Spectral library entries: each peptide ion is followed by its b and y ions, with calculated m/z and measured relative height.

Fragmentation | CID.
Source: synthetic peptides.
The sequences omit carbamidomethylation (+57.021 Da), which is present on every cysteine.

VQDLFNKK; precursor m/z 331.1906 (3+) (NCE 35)
Mz 147.11; rel_int 15; id y1
Mz 228.13; rel_int 21; id b2
Mz 268.66; rel_int 4; id y4++
Mz 275.21; rel_int 4; id y2
Mz 325.21; rel_int 58; id y5++
Mz 343.16; rel_int 19; id b3
Mz 382.72; rel_int 100; id y6++
Mz 389.25; rel_int 21; id y3
Mz 423.23; rel_int 6; id b7++
Mz 446.75; rel_int 100; id y7++
Mz 456.25; rel_int 13; id b4
Mz 536.32; rel_int 11; id y4

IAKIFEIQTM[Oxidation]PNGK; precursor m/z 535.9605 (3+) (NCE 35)
Mz 185.13; rel_int 9; id b2
Mz 204.13; rel_int 3; id y2
Mz 313.22; rel_int 9; id b3
Mz 332.16; rel_int 18; id y6++
Mz 351.71; rel_int 9; id b6++
Mz 396.19; rel_int 33; id y7++
Mz 408.25; rel_int 36; id b7++
Mz 415.23; rel_int 67; id y4
Mz 426.31; rel_int 12; id b4
Mz 452.73; rel_int 27; id y8++
Mz 472.28; rel_int 42; id b8++
Mz 517.25; rel_int 30; id y9++
Mz 522.81; rel_int 12; id b9++
Mz 562.27; rel_int 30; id y5
Mz 573.38; rel_int 18; id b5
Mz 590.79; rel_int 6; id y10++
Mz 596.33; rel_int 30; id b10++
Mz 647.33; rel_int 9; id y11++
Mz 663.31; rel_int 100; id y6
Mz 701.87; rel_int 6; id b12++
Mz 702.42; rel_int 85; id b6
Mz 711.38; rel_int 42; id y12++
Mz 730.38; rel_int 6; id b13++
Mz 746.90; rel_int 24; id y13++
Mz 791.37; rel_int 33; id y7
Mz 815.50; rel_int 45; id b7
Mz 943.56; rel_int 9; id b8

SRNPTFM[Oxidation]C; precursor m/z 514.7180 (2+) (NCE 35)
Mz 179.05; rel_int 39; id y1
Mz 244.14; rel_int 20; id b2
Mz 326.08; rel_int 87; id y2
Mz 358.18; rel_int 41; id b3
Mz 425.70; rel_int 21; id b7++
Mz 455.24; rel_int 5; id b4
Mz 471.20; rel_int 2; id y7++
Mz 473.15; rel_int 50; id y3
Mz 556.28; rel_int 53; id b5
Mz 574.20; rel_int 5; id y4
Mz 671.25; rel_int 36; id y5
Mz 703.35; rel_int 100; id b6
Mz 785.30; rel_int 27; id y6
Mz 850.39; rel_int 93; id b7

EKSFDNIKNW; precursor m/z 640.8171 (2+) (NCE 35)
Mz 205.10; rel_int 18; id y1
Mz 258.14; rel_int 18; id b2
Mz 319.14; rel_int 76; id y2
Mz 345.18; rel_int 12; id b3
Mz 447.24; rel_int 76; id y3
Mz 481.75; rel_int 12; id b8++
Mz 492.25; rel_int 12; id b4
Mz 512.25; rel_int 12; id y8++
Mz 538.77; rel_int 94; id b9++
Mz 560.32; rel_int 35; id y4
Mz 576.30; rel_int 47; id y9++
Mz 607.27; rel_int 76; id b5
Mz 674.36; rel_int 94; id y5
Mz 721.32; rel_int 6; id b6
Mz 789.39; rel_int 41; id y6
Mz 834.40; rel_int 35; id b7
Mz 936.46; rel_int 24; id y7
Mz 962.49; rel_int 88; id b8
Mz 1023.49; rel_int 100; id y8
Mz 1076.54; rel_int 18; id b9

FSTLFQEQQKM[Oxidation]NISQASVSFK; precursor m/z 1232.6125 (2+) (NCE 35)
Mz 381.21; rel_int 9; id y3
Mz 480.28; rel_int 9; id y4
Mz 567.31; rel_int 18; id y5
Mz 614.31; rel_int 9; id y11++
Mz 638.35; rel_int 23; id y6
Mz 742.38; rel_int 9; id y13++
Mz 749.85; rel_int 5; id b12++
Mz 766.41; rel_int 14; id y7
Mz 806.41; rel_int 9; id y14++
Mz 853.44; rel_int 100; id y8
Mz 870.93; rel_int 14; id y15++
Mz 913.94; rel_int 9; id b15++
Mz 949.46; rel_int 9; id b16++
Mz 966.53; rel_int 23; id y9
Mz 981.47; rel_int 9; id b8
Mz 1008.50; rel_int 27; id y17++
Mz 1042.51; rel_int 5; id b18++
Mz 1065.04; rel_int 5; id y18++
Mz 1080.57; rel_int 27; id y10
Mz 1086.03; rel_int 18; id b19++
Mz 1109.53; rel_int 18; id b9
Mz 1115.56; rel_int 18; id y19++
Mz 1159.08; rel_int 9; id y20++
Mz 1159.56; rel_int 36; id b20++
Mz 1355.70; rel_int 27; id y12
Mz 1384.66; rel_int 9; id b11
Mz 1483.76; rel_int 9; id y13
Mz 1498.70; rel_int 9; id b12
Mz 1611.82; rel_int 55; id y14
Mz 1698.82; rel_int 14; id b14
Mz 1740.86; rel_int 18; id y15
Mz 1826.87; rel_int 9; id b15
Mz 1868.92; rel_int 9; id y16
Mz 1897.91; rel_int 14; id b16
Mz 1984.94; rel_int 5; id b17

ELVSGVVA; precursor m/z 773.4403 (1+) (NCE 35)
Mz 342.20; rel_int 2; id b3
Mz 429.23; rel_int 2; id b4
Mz 432.25; rel_int 7; id y5
Mz 486.26; rel_int 17; id b5
Mz 531.31; rel_int 4; id y6
Mz 585.32; rel_int 100; id b6
Mz 684.39; rel_int 99; id b7

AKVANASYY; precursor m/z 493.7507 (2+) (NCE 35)
Mz 182.08; rel_int 48; id y1
Mz 200.14; rel_int 9; id b2
Mz 299.21; rel_int 4; id b3
Mz 321.68; rel_int 1; id b7++
Mz 345.14; rel_int 31; id y2
Mz 370.24; rel_int 26; id b4
Mz 403.21; rel_int 11; id b8++
Mz 432.18; rel_int 20; id y3
Mz 458.23; rel_int 1; id y8++
Mz 484.29; rel_int 46; id b5
Mz 503.21; rel_int 8; id y4
Mz 555.32; rel_int 23; id b6
Mz 617.26; rel_int 24; id y5
Mz 642.36; rel_int 23; id b7
Mz 688.29; rel_int 5; id y6
Mz 787.36; rel_int 26; id y7
Mz 805.42; rel_int 100; id b8

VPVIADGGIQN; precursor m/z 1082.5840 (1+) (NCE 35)
Mz 374.20; rel_int 2; id y3
Mz 409.28; rel_int 4; id b4
Mz 480.32; rel_int 10; id b5
Mz 595.34; rel_int 23; id b6
Mz 603.27; rel_int 7; id y6
Mz 652.37; rel_int 6; id b7
Mz 674.31; rel_int 14; id y7
Mz 709.39; rel_int 21; id b8
Mz 787.39; rel_int 16; id y8
Mz 822.47; rel_int 84; id b9
Mz 886.46; rel_int 3; id y9
Mz 950.53; rel_int 100; id b10
Mz 983.52; rel_int 1; id y10

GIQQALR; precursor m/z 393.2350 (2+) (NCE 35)
Mz 171.11; rel_int 18; id b2
Mz 175.12; rel_int 12; id y1
Mz 288.20; rel_int 14; id y2
Mz 299.17; rel_int 44; id b3
Mz 308.18; rel_int 100; id y5++
Mz 359.24; rel_int 11; id y3
Mz 427.23; rel_int 5; id b4
Mz 487.30; rel_int 34; id y4
Mz 498.27; rel_int 9; id b5
Mz 611.35; rel_int 13; id b6
Mz 615.36; rel_int 56; id y5

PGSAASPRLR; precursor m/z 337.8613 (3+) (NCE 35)
Mz 155.08; rel_int 4; id b2
Mz 175.12; rel_int 2; id y1
Mz 314.70; rel_int 1; id y5++
Mz 350.22; rel_int 5; id y6++
Mz 385.74; rel_int 6; id y7++
Mz 429.25; rel_int 38; id y8++
Mz 457.76; rel_int 100; id y9++

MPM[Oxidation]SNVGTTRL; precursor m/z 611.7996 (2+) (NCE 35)
Mz 229.10; rel_int 1; id b2
Mz 288.20; rel_int 3; id y2
Mz 376.14; rel_int 1; id b3
Mz 389.25; rel_int 4; id y3
Mz 463.17; rel_int 3; id b4
Mz 490.30; rel_int 7; id y4
Mz 497.75; rel_int 8; id y9++
Mz 546.28; rel_int 100; id y10++
Mz 547.32; rel_int 39; id y5
Mz 577.21; rel_int 5; id b5
Mz 646.39; rel_int 11; id y6
Mz 676.28; rel_int 10; id b6
Mz 760.43; rel_int 7; id y7
Mz 847.46; rel_int 15; id y8
Mz 994.50; rel_int 9; id y9
Mz 1091.55; rel_int 4; id y10

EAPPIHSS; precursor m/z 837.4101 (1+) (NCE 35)
Mz 330.14; rel_int 9; id y3
Mz 540.28; rel_int 3; id y5
Mz 637.33; rel_int 100; id y6
Mz 645.34; rel_int 14; id b6
Mz 708.37; rel_int 8; id y7
Mz 732.37; rel_int 11; id b7

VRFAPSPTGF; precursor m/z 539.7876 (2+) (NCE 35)
Mz 166.09; rel_int 14; id y1
Mz 223.11; rel_int 20; id y2
Mz 256.18; rel_int 7; id b2
Mz 324.16; rel_int 1; id y3
Mz 378.21; rel_int 1; id b7++
Mz 403.25; rel_int 19; id b3
Mz 421.21; rel_int 82; id y4
Mz 428.74; rel_int 11; id b8++
Mz 457.25; rel_int 61; id b9++
Mz 474.28; rel_int 99; id b4
Mz 508.24; rel_int 12; id y5
Mz 571.34; rel_int 10; id b5
Mz 605.29; rel_int 66; id y6
Mz 658.37; rel_int 100; id b6
Mz 676.33; rel_int 4; id y7
Mz 823.40; rel_int 9; id y8
Mz 856.47; rel_int 39; id b8
Mz 913.49; rel_int 40; id b9

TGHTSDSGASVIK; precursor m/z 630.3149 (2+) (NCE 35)
Mz 260.20; rel_int 3; id y2
Mz 296.14; rel_int 11; id b3
Mz 359.27; rel_int 2; id y3
Mz 397.18; rel_int 10; id b4
Mz 407.67; rel_int 1; id b9++
Mz 446.30; rel_int 4; id y4
Mz 451.19; rel_int 1; id b10++
Mz 484.22; rel_int 3; id b5
Mz 517.33; rel_int 1; id y5
Mz 551.28; rel_int 100; id y11++
Mz 557.26; rel_int 1; id b12++
Mz 574.36; rel_int 4; id y6
Mz 579.79; rel_int 5; id y12++
Mz 599.24; rel_int 23; id b6
Mz 661.39; rel_int 21; id y7
Mz 686.27; rel_int 2; id b7
Mz 776.41; rel_int 16; id y8
Mz 814.33; rel_int 3; id b9
Mz 863.45; rel_int 37; id y9
Mz 901.36; rel_int 2; id b10
Mz 964.49; rel_int 38; id y10
Mz 1000.43; rel_int 7; id b11
Mz 1113.52; rel_int 9; id b12